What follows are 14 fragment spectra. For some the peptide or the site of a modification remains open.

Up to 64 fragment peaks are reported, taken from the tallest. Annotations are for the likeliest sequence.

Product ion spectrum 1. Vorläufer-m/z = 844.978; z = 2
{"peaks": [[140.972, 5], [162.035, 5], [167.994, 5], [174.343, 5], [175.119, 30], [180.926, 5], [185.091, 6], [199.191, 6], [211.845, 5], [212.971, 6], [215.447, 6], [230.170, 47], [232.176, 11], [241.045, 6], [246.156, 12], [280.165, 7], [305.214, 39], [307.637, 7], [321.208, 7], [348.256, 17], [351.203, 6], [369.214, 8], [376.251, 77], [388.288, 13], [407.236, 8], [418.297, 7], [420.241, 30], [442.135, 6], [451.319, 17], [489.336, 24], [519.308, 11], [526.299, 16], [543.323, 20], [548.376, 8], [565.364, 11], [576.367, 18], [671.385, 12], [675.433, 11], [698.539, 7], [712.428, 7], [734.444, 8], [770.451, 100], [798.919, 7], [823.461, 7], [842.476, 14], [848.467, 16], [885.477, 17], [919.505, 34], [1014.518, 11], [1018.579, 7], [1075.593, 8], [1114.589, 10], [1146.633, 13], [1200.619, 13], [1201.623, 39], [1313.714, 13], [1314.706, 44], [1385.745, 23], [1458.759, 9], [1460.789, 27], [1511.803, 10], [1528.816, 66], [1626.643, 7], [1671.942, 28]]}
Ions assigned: 175.119 y1, 246.156 y2, 543.323 y5, 671.385 y7, 770.451 y8, 885.477 y9, 1014.518 y10, 1200.619 y12, 1313.714 y13, 376.251 b1, 489.336 b2, 576.367 b3, 675.433 b4, 919.505 b6, 1018.579 b7, 1075.593 b8, 1146.633 b9, 526.299 y5-NH3, 348.256 a1, 548.376 a3, 185.091 int(PS), 369.214 int(APSL), 305.214 whole tag
Shortlist:
#1 [TMTpro]-ALSVEDVGAPSLAR: 99%
Protein: cDNA sequence BC034090 (BC034090, A0A087WP46)
Residues: 1086-1099

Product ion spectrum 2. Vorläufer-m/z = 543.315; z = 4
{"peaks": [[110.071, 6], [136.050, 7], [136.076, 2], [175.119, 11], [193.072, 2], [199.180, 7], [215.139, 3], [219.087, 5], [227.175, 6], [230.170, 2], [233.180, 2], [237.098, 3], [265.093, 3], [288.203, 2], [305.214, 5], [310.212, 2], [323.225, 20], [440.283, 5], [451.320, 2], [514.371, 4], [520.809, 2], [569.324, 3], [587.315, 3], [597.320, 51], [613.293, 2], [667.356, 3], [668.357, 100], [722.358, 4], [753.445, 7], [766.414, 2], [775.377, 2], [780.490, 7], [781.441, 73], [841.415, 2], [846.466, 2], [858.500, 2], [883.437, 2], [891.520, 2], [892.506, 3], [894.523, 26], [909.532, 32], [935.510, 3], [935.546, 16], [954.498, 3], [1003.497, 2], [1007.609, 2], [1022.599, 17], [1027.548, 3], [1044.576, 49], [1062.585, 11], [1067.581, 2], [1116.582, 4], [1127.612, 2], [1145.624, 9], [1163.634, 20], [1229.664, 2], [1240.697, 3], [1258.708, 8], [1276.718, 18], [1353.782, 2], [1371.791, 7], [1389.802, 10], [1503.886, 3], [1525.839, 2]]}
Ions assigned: -
Shortlist: unidentified

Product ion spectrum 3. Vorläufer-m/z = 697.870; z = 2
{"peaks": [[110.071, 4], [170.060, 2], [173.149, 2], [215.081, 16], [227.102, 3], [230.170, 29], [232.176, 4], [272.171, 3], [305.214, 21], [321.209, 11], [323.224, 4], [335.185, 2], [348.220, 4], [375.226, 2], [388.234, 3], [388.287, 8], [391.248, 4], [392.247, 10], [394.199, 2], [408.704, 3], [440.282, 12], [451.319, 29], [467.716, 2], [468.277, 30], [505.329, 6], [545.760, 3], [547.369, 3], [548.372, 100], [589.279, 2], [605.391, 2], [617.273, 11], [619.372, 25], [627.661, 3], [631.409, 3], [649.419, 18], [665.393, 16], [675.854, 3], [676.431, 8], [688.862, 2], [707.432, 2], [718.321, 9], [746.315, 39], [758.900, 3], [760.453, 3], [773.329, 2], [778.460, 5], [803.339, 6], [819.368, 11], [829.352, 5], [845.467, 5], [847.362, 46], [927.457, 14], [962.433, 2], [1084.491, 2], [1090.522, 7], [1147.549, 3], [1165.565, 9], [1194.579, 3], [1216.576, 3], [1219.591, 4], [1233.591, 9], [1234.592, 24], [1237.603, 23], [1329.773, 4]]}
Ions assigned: 468.277 y3, 617.273 y4, 718.321 y5, 392.247 b1, 505.329 b2, 778.460 b5, 927.457 b6, 760.453 b5-H2O, 688.862 precursor-H2O^2+, 110.071 immonium H, 305.214 whole tag
Shortlist:
#1 [+304.2071]-SLTATC[+45.9877]RHR: 70%

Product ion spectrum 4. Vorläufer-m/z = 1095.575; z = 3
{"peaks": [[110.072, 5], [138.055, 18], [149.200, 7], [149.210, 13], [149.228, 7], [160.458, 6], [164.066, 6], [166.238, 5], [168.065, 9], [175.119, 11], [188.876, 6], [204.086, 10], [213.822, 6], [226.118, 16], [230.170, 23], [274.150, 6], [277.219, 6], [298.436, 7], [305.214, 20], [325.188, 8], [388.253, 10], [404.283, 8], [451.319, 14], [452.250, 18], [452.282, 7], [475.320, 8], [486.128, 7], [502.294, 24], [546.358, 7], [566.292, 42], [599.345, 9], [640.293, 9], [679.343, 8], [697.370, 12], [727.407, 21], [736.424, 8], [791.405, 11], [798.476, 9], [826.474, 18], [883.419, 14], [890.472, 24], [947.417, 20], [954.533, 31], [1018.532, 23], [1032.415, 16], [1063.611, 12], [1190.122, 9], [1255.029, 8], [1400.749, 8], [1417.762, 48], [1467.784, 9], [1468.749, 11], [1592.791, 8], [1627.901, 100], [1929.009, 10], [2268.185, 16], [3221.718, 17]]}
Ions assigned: 451.319 y1, 697.370 y3, 1063.611 y6, 1417.762 y9, 1627.901 y11, 452.250 b1, 566.292 b2, 791.405 b4, 890.472 b5, 1018.532 b6, 502.294 b2-CH4SO, 599.345 b3-CH4SO, 727.407 b4-CH4SO, 826.474 b5-CH4SO, 954.533 b6-CH4SO, 325.188 int(PQV), 679.343 int(PQVQPE), 305.214 whole tag
Shortlist:
#1 [+304.2071]-M[+15.9949]NPQVQPELGGADPLPEQPLRPC[+45.9877]K[+304.2071]: 90%
Protein: Sodium-dependent noradrenaline transporter (Slc6a2, O55192)
Residues: 6-29

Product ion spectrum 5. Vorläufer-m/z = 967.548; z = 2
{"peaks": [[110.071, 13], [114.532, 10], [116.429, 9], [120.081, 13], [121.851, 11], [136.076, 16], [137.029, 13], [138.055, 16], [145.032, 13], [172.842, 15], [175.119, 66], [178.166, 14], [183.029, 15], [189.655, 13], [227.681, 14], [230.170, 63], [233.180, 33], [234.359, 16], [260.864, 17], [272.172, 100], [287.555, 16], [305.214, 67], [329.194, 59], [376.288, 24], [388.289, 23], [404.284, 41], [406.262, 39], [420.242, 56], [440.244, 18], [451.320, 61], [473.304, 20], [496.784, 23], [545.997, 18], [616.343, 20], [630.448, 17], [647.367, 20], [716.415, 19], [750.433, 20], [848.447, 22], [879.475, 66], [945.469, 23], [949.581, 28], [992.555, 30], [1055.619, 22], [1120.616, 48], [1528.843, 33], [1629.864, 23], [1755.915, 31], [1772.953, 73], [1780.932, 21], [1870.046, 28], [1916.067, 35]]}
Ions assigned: 175.119 y1, 329.194 y3, 616.343 y6, 1055.619 y10, 1528.843 y15, 406.262 b1, 750.433 b5, 879.475 b6, 992.555 b7, 1120.616 b8, 305.214 whole tag
Shortlist:
#1 [TMTpro]-TSSGLELQVVTSVPGR: 95%
Protein: Glutathione reductase, mitochondrial (Gsr, P47791)
Residues: 279-294

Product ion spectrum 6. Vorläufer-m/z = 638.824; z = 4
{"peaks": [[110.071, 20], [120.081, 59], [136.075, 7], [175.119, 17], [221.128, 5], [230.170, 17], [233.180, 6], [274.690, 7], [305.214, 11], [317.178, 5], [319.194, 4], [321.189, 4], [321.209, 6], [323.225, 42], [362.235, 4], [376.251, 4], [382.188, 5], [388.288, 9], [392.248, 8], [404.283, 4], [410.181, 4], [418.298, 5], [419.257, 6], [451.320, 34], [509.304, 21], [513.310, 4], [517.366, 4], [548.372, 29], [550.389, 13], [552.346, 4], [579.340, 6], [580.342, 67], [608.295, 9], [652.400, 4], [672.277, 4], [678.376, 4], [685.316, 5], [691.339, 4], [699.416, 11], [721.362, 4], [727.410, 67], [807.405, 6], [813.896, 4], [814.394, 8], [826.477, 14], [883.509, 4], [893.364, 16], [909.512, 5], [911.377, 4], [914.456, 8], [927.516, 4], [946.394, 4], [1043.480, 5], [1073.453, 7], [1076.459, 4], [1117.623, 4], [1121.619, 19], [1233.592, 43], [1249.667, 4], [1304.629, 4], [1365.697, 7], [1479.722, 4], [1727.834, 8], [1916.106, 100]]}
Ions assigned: -
Shortlist: unidentified

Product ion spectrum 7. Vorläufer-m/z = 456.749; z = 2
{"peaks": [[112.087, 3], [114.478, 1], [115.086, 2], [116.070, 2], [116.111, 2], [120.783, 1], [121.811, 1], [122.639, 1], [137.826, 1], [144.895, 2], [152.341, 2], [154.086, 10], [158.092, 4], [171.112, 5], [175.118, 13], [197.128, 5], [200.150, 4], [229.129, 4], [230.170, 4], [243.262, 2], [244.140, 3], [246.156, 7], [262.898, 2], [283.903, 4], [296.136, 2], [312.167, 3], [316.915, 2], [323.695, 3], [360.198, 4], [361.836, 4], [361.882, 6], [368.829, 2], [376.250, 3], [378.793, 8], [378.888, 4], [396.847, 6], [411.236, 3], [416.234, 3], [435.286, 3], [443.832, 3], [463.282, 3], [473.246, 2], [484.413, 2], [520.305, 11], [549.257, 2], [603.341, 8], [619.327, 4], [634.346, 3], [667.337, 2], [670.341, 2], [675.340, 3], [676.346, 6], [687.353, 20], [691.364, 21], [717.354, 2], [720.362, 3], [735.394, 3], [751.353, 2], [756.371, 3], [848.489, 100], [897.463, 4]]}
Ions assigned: -
Shortlist: unknown

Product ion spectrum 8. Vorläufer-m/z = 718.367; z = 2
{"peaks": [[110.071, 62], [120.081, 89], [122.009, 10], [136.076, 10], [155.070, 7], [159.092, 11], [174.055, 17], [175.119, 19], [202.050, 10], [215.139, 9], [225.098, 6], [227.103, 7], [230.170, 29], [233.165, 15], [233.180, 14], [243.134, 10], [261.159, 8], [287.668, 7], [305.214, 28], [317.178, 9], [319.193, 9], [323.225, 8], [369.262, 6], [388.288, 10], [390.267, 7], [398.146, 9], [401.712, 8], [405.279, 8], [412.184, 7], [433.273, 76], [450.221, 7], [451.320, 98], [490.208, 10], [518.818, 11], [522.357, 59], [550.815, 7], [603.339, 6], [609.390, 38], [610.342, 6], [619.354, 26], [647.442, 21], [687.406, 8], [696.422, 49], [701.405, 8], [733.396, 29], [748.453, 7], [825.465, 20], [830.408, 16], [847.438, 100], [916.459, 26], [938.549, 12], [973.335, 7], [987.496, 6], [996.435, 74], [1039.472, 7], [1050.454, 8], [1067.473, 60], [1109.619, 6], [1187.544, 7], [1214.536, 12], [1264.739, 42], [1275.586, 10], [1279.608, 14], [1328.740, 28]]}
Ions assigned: -
Shortlist: no reliable match

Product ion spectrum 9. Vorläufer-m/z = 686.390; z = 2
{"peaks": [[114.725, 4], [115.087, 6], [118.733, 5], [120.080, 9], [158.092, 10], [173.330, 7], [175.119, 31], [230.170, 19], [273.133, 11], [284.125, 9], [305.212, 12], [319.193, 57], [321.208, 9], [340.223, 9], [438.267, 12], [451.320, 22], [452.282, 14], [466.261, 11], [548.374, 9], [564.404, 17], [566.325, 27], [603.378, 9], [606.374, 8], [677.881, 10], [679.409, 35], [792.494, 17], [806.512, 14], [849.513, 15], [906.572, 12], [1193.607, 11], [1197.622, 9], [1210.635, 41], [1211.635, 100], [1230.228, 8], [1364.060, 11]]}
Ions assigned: 175.119 y1, 452.282 b1, 566.325 b2, 679.409 b3, 792.494 b4, 849.513 b5, 158.092 y1-NH3, 677.881 precursor-NH3^2+, 120.080 immonium F, 305.212 whole tag
Shortlist:
#1 [TMTpro]-FNIIGFSNR: 85%
Protein: Inter-alpha-trypsin inhibitor heavy chain H5 (Itih5, Q8BJD1)
Residues: 331-339

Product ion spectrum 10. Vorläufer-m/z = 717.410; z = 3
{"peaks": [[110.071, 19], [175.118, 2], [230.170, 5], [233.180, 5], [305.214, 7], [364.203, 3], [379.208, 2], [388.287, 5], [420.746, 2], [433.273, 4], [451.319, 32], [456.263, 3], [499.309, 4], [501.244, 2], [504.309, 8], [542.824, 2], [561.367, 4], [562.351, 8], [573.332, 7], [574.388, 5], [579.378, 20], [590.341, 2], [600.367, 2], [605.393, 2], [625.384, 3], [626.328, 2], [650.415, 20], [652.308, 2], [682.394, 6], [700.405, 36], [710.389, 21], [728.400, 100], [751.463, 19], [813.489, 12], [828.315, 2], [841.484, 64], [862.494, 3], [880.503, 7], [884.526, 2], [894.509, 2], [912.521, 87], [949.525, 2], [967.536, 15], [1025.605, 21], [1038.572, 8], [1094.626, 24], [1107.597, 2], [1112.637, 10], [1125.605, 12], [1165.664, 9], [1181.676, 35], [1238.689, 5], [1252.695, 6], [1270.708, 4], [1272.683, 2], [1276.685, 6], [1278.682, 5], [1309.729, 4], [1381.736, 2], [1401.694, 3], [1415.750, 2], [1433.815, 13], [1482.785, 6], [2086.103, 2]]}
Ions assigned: -
Shortlist: no reliable match

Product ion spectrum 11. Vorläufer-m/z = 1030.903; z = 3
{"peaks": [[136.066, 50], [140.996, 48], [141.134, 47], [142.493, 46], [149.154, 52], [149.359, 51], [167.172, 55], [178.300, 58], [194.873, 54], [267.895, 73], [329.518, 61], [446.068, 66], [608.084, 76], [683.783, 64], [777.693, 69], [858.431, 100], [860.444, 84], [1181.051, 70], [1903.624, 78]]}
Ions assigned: -
Shortlist: not identified

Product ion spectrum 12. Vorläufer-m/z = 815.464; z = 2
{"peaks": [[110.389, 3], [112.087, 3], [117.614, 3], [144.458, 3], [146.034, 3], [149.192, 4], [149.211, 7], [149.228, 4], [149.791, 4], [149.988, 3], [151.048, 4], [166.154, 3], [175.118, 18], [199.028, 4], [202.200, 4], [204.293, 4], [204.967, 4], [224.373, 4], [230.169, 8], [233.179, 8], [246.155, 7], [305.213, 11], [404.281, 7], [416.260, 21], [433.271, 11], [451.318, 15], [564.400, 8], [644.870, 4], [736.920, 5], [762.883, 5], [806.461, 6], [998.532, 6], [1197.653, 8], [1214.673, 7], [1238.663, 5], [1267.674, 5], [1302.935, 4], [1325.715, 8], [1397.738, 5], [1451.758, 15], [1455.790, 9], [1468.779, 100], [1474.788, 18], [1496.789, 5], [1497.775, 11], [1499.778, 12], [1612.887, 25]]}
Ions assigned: -
Shortlist: no confident match

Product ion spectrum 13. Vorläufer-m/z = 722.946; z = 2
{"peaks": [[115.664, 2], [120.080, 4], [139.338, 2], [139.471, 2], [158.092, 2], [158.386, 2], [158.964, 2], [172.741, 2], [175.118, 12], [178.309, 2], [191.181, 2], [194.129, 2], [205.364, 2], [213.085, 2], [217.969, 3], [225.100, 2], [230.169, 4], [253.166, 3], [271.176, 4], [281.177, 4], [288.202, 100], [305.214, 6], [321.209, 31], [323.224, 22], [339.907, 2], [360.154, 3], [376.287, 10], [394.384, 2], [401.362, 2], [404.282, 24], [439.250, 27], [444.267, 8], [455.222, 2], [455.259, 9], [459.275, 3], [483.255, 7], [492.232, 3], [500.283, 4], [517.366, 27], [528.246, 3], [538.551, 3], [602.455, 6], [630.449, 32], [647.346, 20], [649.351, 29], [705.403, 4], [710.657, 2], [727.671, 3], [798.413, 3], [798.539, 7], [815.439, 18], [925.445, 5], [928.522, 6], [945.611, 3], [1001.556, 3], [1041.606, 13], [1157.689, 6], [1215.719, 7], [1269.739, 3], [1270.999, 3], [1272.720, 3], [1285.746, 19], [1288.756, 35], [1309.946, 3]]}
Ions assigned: -
Shortlist: unknown

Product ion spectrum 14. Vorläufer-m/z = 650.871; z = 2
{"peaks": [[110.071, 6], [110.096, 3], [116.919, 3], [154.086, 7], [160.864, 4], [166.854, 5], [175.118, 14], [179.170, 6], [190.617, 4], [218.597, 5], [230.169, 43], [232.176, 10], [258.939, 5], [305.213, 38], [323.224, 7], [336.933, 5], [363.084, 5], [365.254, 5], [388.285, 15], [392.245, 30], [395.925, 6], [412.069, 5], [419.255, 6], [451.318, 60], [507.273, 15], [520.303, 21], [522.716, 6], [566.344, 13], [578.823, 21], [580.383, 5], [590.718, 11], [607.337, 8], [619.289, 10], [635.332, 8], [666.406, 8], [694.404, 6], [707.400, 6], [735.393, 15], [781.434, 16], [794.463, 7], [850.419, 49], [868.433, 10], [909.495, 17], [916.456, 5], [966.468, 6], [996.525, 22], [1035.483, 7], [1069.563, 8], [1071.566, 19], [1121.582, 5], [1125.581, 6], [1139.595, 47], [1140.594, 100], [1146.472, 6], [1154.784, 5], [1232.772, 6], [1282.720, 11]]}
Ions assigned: 451.318 y1, 694.404 y4, 781.434 y5, 909.495 y6, 392.245 b1, 520.303 b2, 607.337 b3, 850.419 b6, 305.213 whole tag
Shortlist:
#1 [TMTpro]-SQSGEGK[TMTpro]: 25%

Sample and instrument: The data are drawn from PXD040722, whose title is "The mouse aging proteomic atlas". Biological source: Mus musculus. The proteins underwent trypsin digestion. Data were collected on Orbitrap Fusion Lumos.